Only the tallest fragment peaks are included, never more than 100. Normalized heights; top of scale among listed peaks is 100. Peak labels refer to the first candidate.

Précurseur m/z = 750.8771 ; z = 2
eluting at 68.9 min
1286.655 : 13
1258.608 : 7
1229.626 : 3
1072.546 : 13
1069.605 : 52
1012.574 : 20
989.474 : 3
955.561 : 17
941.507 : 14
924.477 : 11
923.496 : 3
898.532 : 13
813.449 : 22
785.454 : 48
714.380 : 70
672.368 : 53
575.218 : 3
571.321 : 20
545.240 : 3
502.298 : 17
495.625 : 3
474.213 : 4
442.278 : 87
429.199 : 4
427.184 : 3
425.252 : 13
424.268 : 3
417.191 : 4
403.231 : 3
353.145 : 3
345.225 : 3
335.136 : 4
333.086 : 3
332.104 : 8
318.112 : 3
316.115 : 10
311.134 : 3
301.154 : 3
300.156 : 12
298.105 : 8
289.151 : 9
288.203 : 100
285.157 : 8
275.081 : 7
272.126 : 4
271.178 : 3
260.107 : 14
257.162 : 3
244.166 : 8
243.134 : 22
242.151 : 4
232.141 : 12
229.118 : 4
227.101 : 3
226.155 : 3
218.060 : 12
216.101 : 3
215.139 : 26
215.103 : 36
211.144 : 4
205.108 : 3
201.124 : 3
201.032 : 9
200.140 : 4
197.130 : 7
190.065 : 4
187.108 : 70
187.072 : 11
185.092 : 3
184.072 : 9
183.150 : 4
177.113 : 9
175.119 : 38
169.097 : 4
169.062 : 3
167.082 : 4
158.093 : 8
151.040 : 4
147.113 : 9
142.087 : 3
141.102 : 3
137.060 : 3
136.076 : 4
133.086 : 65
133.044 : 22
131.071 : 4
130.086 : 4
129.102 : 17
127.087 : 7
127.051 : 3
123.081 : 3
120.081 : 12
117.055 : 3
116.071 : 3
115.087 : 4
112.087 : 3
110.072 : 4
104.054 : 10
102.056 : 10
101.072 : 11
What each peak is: 175.119 y1, 232.141 y2, 345.225 y3, 442.278 y4, 571.321 y5, 672.368 y6, 785.454 y7, 898.532 y8, 955.561 y9, 1012.574 y10, 1069.605 y11, 1229.626 y12, 1286.655 y13, 215.103 b2, 272.126 b3, 158.093 y1-NH3, 424.268 y4-H2O, 425.252 y4-NH3, 187.108 a2, 183.150 PL-CO internal, 190.065 GC(cam)-CO internal, 197.130 LT-H2O internal, 211.144 PL internal, 215.139 LT internal, 218.060 GC(cam) internal, 227.101 EP internal, 275.081 GC(cam)G internal, 285.157 GGGL internal, 332.104 GC(cam)GG internal, 102.056 imm. E, 112.087 imm. R-NH3, 133.044 imm. C(cam)
Peptide: DVGC(cam)GGGLLTEPLGR (prob. 99%)
Modified residues: carbamidomethylation on C4
Formula: C62H105N19O22S
Monoisotopic mass: 1499.7402 Da
Mass error: -0.4 ppm
Explained intensity: 50%
Bond coverage: 13 of 14
Measured neutral mass: 1499.740 Da
Residues whose order the peaks leave open: D1-V2

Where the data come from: The sample material stems from Homo sapiens. The sample: material: primary macrophages; treatment: influenza A virus infection (H3N2 Udorn); time: 6 h; extract: phosphopeptide enrichment (iron affinity); method: Q Exactive positive DDA top10 HCD, 110 min gradient. How were the ions fragmented? By HCD.